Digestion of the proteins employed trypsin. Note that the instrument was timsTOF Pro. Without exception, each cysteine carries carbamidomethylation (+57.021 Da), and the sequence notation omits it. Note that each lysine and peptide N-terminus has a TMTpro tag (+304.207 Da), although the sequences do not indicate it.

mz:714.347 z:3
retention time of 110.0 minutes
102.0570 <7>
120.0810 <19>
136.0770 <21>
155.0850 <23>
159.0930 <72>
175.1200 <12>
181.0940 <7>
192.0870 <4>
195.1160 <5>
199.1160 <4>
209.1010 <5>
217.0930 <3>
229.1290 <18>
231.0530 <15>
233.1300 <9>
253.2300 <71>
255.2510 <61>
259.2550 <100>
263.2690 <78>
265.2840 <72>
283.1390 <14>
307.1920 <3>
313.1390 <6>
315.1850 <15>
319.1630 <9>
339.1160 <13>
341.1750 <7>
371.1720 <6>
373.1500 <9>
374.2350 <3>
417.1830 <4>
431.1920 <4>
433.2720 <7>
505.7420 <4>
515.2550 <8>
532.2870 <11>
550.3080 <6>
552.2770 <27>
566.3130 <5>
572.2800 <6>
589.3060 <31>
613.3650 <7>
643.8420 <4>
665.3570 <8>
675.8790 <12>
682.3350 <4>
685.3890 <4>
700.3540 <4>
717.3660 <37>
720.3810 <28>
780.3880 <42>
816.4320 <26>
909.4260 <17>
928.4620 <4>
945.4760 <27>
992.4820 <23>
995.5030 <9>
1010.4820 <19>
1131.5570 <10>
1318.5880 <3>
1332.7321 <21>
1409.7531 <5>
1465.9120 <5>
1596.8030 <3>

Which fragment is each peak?
175.1200	y1
532.2870	y4
589.3060	y5
717.3660	y6
816.4320	y7
945.4760	y8
1131.5570	y9
552.2770	b2
665.3570	b3
780.3880	b4
909.4260	b5
1010.4820	b6
515.2550	y4-NH3
572.2800	y5-NH3
928.4620	y8-NH3
992.4820	b6-H2O
283.1390	internal QGP
136.0770	immonium Y
159.0930	immonium W

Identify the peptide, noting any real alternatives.
#1 SCLDETWEVQGPPYR - secure

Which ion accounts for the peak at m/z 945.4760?
m/z 945.4760 is identified as y8, representing the last 8 residues (EVQGPPYR), charge 1+.

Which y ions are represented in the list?
y1, y4, y5, y6, y7, y8 and y9.

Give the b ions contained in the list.
b2, b3, b4, b5 and b6.

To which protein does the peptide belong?
E3 ubiquitin/ISG15 ligase TRIM25 (I79_003959, G3H1D2), residues 582 to 596; it is shared, with other genes numbering 1.